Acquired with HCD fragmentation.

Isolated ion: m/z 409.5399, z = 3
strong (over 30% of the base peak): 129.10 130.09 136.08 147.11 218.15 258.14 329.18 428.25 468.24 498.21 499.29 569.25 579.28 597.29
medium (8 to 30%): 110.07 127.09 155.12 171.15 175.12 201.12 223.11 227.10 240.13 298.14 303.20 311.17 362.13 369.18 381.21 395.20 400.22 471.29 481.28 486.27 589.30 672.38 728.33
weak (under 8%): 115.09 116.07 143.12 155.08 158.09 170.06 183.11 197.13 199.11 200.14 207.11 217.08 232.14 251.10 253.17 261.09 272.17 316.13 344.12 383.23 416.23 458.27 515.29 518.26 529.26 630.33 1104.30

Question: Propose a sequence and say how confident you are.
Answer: KEAVAMESYAK (confidence 99%)

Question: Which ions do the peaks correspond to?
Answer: 147.11 y1, 218.15 y2, 381.21 y3, 468.24 y4, 597.29 y5, 728.33 y6, 258.14 b2, 329.18 b3, 428.25 b4, 499.29 b5, 630.33 b6, 129.10 y1-H2O, 130.09 y1-NH3, 200.14 y2-H2O, 201.12 y2-NH3, 579.28 y5-H2O, 240.13 b2-H2O, 311.17 b3-H2O, 481.28 b5-H2O, 471.29 a5, 217.08 int(ES), 223.11 int(SY-CO), 251.10 int(SY), 261.09 int(ME), 136.08 immonium Y

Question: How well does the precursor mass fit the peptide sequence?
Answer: Since the calculated m/z is 409.5410, the error works out to -2.8 ppm.

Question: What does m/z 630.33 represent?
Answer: Ion: b6. m/z: 630.33. Corresponds to the first 6 residues (KEAVAM), charge 1+.

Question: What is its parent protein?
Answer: T-complex protein 1 subunit beta (CCT2, P78371), residues 431 to 441.